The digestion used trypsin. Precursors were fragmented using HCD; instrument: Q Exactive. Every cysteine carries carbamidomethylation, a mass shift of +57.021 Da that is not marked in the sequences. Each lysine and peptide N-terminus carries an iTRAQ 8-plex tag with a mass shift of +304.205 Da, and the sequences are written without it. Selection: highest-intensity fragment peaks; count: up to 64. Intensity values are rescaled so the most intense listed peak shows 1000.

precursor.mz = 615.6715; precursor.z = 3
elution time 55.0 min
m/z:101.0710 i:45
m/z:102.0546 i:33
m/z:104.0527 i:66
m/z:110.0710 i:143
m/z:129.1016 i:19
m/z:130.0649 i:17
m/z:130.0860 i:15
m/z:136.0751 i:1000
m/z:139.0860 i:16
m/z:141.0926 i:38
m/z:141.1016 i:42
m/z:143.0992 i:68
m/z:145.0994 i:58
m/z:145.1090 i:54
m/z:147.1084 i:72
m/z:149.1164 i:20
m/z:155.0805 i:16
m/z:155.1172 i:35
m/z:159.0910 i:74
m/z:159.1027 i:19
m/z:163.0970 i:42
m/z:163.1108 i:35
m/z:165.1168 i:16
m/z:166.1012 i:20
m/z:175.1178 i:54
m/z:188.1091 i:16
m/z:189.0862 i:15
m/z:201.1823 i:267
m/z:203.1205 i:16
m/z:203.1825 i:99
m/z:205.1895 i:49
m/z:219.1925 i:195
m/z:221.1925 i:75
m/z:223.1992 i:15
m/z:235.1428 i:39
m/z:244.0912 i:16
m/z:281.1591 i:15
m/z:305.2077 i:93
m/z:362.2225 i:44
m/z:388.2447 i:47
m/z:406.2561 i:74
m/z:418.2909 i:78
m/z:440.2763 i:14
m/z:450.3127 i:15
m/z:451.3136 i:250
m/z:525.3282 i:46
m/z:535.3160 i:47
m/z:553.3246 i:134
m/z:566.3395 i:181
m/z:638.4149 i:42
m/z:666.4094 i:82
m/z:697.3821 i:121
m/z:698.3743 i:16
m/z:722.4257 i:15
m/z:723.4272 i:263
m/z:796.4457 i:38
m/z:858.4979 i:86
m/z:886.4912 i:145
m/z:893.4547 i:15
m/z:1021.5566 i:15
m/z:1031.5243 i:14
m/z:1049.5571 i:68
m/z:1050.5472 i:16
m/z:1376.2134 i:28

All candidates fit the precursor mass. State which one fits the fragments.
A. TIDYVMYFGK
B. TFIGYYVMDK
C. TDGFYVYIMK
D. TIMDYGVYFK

The answer is B. Matching b and y ions: 2 for A, 10 for B, 3 for C and 2 for D.

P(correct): 99%
Ion assignments: 451.3136 y1 +K | 566.3395 y2 +D | 697.3821 y3 +M | 796.4457 y4 +V | 406.2561 b1 +T | 553.3246 b2 +F | 666.4094 b3 +I | 723.4272 b4 +G | 886.4912 b5 +Y | 1049.5571 b6 +Y | 535.3160 b2-H2O | 525.3282 a2 | 638.4149 a3 | 858.4979 a5 | 1021.5566 a6 | 104.0527 Imm-M | 136.0751 Imm-Y | 305.2077 cleaved tag